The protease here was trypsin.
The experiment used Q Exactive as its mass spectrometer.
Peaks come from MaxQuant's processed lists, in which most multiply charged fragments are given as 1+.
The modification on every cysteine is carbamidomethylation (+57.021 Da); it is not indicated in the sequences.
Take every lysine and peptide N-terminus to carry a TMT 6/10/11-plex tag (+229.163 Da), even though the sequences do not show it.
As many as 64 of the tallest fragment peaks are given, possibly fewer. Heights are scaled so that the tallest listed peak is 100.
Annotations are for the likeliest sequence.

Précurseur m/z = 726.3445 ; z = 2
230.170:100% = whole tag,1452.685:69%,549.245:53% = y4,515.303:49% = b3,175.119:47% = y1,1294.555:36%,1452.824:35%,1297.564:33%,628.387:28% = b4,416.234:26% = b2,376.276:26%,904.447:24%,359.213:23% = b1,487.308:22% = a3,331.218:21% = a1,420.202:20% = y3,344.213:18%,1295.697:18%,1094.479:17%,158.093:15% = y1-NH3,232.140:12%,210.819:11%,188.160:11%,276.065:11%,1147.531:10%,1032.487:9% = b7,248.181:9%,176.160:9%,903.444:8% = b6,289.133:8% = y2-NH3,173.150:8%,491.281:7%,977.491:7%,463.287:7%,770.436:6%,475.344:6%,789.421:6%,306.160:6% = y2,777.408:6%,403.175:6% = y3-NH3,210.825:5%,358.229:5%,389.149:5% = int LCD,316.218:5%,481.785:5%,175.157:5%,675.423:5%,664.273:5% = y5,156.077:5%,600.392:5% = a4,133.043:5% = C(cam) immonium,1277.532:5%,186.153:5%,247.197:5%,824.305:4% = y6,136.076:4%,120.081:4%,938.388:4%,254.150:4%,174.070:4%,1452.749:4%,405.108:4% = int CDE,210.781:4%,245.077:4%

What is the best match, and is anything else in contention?
EGVLCDENMR
Confidence: high, 99%

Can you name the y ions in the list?
y1, y2, y3, y4, y5 and y6.